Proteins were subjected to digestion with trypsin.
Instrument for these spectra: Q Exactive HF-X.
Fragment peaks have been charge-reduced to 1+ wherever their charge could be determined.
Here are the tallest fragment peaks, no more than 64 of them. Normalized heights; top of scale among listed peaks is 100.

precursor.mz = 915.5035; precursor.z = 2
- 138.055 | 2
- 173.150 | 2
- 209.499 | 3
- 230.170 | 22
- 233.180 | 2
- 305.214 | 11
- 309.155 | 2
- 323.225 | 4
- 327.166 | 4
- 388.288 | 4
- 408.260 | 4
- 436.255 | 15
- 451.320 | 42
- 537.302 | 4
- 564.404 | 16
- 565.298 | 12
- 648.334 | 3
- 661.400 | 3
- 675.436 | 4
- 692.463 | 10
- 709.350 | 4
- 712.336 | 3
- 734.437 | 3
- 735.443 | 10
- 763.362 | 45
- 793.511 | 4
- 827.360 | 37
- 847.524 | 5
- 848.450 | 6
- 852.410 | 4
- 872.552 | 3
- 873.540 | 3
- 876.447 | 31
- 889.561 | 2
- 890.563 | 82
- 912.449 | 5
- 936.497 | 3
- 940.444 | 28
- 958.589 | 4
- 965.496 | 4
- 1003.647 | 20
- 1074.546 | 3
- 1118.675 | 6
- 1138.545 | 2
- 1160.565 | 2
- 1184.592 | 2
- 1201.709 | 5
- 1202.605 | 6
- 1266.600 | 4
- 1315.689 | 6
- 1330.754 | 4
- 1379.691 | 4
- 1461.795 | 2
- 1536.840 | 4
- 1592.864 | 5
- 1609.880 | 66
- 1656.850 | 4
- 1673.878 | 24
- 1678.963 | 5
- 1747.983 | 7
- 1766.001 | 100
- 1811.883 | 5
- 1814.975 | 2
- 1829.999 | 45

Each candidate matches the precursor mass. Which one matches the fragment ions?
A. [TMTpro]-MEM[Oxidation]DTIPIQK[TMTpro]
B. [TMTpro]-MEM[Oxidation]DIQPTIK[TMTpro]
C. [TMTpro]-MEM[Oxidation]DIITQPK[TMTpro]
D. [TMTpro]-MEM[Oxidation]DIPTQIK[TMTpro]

Select D ([TMTpro]-MEM[Oxidation]DIPTQIK[TMTpro]).

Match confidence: 0.99
Ions assigned: 305.214 [whole tag]; 309.155 [internal PTQ-H2O]; 327.166 [internal PTQ]; 408.260 [a1]; 436.255 [b1]; 451.320 [y1]; 537.302 [a2]; 564.404 [y2]; 565.298 [b2]; 648.334 [b3-CH4SO]; 675.436 [y3-NH3]; 692.463 [y3]; 712.336 [b3]; 763.362 [b4-CH4SO]; 793.511 [y4]; 827.360 [b4]; 872.552 [y5-H2O]; 873.540 [y5-NH3]; 876.447 [b5-CH4SO]; 890.563 [y5]; 912.449 [a5]; 940.444 [b5]; 1003.647 [y6]; 1074.546 [b7-CH4SO]; 1118.675 [y7]; 1138.545 [b7]; 1201.709 [y8-CH4SO]; 1202.605 [b8-CH4SO]; 1266.600 [b8]; 1315.689 [b9-CH4SO]; 1330.754 [y9-CH4SO]; 1379.691 [b9]; 1829.999 [parent]